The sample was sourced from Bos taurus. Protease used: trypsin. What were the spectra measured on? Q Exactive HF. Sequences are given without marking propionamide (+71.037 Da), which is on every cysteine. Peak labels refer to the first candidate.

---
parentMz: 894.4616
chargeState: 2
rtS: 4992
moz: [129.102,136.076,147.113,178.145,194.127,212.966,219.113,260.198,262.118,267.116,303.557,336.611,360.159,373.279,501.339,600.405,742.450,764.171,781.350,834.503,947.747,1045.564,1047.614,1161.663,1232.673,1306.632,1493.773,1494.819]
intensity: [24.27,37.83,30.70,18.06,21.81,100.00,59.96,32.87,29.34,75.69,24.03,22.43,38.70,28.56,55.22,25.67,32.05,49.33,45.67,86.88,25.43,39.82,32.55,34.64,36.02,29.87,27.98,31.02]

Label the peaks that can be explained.
147.113 -> y1 +K, 260.198 -> y2 +L, 373.279 -> y3 +L, 501.339 -> y5 +GA, 600.405 -> y6 +V, 834.503 -> y8 +SF, 1047.614 -> y10 +NV, 1161.663 -> y11 +N, 129.102 -> y1-H2O, 267.116 -> a2, 219.113 -> FA internal, 262.118 -> GGF internal, 136.076 -> immonium Y

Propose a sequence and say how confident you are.
YMGGFANNVSFVGALLK
ID confidence: secure
Could also be: none

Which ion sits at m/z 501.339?
Identity of m/z 501.339: y5 - the last 5 residues (GALLK), charge 1+.

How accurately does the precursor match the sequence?
Calculated m/z: 894.4611; error: +0.6 ppm.

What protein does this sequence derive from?
NADH dehydrogenase [ubiquinone] 1 beta subcomplex subunit 3 (NDUFB3, Q02365), residues 53 to 69.

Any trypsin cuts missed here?
Zero missed sites.